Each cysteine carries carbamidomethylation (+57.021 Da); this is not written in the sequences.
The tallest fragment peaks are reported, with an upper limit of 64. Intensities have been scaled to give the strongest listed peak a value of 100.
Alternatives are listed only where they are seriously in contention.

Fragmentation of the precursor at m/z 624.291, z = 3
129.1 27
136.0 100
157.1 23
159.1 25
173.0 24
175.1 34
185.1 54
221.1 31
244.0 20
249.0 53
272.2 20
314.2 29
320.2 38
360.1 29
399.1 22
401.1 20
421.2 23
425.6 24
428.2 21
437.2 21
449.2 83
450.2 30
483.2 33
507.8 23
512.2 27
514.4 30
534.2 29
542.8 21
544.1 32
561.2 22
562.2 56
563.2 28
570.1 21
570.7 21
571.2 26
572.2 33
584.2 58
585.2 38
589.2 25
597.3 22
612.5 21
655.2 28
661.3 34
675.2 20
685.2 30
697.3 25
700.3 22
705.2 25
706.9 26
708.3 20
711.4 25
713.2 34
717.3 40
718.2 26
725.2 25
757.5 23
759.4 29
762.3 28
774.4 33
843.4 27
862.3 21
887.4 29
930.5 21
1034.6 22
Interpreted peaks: 700.3 y5, 757.5 y6, 249.0 b2, 320.2 b3, 449.2 b4, 562.2 b5, 725.2 b6, 542.8 b13+++, 129.1 y1-H2O, 708.3 b6-NH3, 221.1 a2, 421.2 a4, 697.3 a6, 437.2 b11+++ or y10+++, 655.2 y10++ or b11++, 136.0 Y immonium, 159.1 W immonium, 450.2 b4 isotope
Best candidate: (pyro)-QHAEIYPEYGHWMVK [99%]
Modifications: cyclisation to pyroglutamate on the N-terminus | Chemical formula: C88H119N21O23S | Monoisotopic mass: 1869.8508 Da | Share of listed intensity explained: 34% | Cleavages seen: 8 of 14 | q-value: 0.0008 | From protein: FHA domain containing protein (Tery_3335, Q10Z86) | Protein positions: 178-192 | Taxon: Trichodesmium erythraeum | Order not fixed by the main ion series: Q1-H2, P7-Y9, H11-M13, V14-K15

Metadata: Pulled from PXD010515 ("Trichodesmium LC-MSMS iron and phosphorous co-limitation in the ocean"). Source species: Trichodesmium erythraeum IMS101. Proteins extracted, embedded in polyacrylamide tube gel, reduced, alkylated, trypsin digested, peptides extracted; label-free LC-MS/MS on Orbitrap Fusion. Digest: trypsin. These spectra were measured on Orbitrap Fusion. Fragment tolerance: 0.5 m/z.